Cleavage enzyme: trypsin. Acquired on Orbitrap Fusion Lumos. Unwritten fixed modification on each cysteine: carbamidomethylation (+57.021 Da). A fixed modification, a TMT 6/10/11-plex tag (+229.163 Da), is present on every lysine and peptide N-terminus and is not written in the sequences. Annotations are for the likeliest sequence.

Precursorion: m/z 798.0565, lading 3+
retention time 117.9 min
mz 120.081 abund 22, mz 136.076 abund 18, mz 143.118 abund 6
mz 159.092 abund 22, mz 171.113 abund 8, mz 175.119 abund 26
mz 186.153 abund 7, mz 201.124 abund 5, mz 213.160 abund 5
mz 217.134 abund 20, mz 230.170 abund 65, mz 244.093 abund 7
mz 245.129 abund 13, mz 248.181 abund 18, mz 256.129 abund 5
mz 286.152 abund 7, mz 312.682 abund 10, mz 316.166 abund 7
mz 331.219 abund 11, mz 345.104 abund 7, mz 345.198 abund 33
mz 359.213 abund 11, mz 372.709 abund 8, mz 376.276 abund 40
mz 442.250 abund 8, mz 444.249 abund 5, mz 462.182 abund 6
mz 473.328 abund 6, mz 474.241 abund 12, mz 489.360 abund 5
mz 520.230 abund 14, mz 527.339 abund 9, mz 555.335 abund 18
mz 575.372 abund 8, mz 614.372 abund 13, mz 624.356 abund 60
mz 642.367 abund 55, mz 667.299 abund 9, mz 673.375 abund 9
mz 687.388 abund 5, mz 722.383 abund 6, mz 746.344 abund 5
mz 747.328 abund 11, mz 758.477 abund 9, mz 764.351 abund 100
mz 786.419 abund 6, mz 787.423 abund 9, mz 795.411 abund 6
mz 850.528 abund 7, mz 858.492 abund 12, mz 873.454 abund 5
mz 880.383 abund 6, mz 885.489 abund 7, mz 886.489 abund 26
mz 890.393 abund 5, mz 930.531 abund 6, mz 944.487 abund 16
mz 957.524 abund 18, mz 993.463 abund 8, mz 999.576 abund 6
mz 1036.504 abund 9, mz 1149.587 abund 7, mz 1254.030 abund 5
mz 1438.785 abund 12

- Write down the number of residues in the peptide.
  Residues: 20.

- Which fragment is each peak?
    175.12 y1
  520.23 y4
  667.30 y5
  764.35 y6
  345.20 b1
  442.25 b2
  555.34 b3
  642.37 b4
  886.49 b6
  957.52 b7
  286.15 y2-NH3
  747.33 y6-NH3
  624.36 b4-H2O
  527.34 a3
  614.37 a4
  858.49 a6
  143.12 int(AV-CO)
  171.11 int(AV)
  201.12 int(LS)
  217.13 int(PF-CO)
  245.13 int(PF)
  316.17 int(PFA)
  345.10 int(GGDD)
  462.18 int(PFGC)
  120.08 imm(F)
  230.17 tag ion

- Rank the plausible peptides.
  * DPLSPFAVGGDDLDPFGCQR 99%

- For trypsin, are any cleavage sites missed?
  No, none.